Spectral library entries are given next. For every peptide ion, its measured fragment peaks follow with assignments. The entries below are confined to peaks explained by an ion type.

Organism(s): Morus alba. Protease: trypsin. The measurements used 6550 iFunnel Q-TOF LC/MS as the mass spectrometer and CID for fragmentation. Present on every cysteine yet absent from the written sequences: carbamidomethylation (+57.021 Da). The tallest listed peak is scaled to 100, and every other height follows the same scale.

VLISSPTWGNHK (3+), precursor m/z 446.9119
60.04 / 5 imm S
70.06 / 14 imm P
72.08 / 73 imm V
84.08 / 2 imm K-NH3
86.10 / 73 imm L/I
110.07 / 5 imm H
130.09 / 2 y1-NH3
147.11 / 2 y1
185.16 / 92 a2
199.18 / 10 internal LI-CO
213.16 / 56 b2
227.18 / 5 internal LI
284.17 / 3 y2
326.24 / 3 b3
376.19 / 2 y10+++
411.21 / 2 y7-H2O++
411.69 / 2 y7-NH3++
420.21 / 11 y7++
440.91 / 4 parent-H2O+++
454.72 / 8 y8-H2O++
463.73 / 17 y8++
482.30 / 2 b5-H2O
498.24 / 8 y9-H2O++
507.24 / 21 y9++
554.79 / 9 y10-H2O++
555.28 / 3 y10-NH3++
556.25 / 2 internal PTWGN
563.79 / 100 y10++
611.32 / 3 y11-H2O++
620.33 / 14 y11++
641.31 / 4 y5
742.37 / 3 y6
839.41 / 9 y7
926.44 / 4 y8
1013.47 / 10 y9
Assignment confidence: 0.99

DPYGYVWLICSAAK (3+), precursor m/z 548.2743
72.08 / 8 imm V
86.10 / 100 imm L/I
133.04 / 5 imm C(cam)
147.11 / 7 y1
185.09 / 11 a2
319.11 / 3 internal CSA
325.17 / 4 y6++
376.15 / 6 b3
384.15 / 3 internal YGY
390.14 / 8 internal CSAA
433.17 / 3 b4
536.25 / 15 y5
568.24 / 8 a5
596.23 / 14 b5
649.33 / 26 y6
667.31 / 6 a6
695.30 / 15 b6
762.41 / 14 y7
881.38 / 23 b7
994.46 / 5 b8
Assignment confidence: 0.90

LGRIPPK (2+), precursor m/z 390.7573
70.07 / 40 imm P
84.08 / 27 imm K-NH3
86.10 / 100 imm L/I
129.10 / 13 y1-H2O
143.12 / 40 a2
171.11 / 19 b2
244.17 / 25 y2
327.22 / 13 b3
341.22 / 9 y3
667.42 / 62 y6
Assignment confidence: 0.90